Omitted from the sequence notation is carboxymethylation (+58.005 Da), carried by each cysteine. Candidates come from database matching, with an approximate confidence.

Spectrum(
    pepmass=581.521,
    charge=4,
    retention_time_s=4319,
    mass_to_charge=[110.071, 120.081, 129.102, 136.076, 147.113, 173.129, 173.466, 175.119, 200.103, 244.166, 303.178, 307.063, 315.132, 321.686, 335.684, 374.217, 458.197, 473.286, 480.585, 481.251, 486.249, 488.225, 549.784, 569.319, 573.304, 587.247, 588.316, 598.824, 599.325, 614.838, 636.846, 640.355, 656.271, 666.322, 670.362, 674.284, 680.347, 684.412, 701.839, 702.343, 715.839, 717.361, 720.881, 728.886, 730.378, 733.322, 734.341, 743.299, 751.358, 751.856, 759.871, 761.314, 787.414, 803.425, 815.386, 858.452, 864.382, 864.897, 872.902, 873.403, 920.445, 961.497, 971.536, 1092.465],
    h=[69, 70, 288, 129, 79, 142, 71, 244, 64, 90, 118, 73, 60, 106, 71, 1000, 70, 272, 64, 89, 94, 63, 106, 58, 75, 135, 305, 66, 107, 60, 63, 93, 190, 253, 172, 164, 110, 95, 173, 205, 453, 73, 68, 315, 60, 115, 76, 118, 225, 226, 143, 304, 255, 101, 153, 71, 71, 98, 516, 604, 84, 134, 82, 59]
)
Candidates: unknown

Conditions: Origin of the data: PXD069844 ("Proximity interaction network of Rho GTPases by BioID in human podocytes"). Sample source (organism): Homo sapiens. Recorded for this sample: material: immortalized podocytes, streptavidin pulldown; treatment: BioID bait Cdc42; genotype: wild type. Protein digestion was performed with trypsin. MS instrument: Orbitrap Fusion.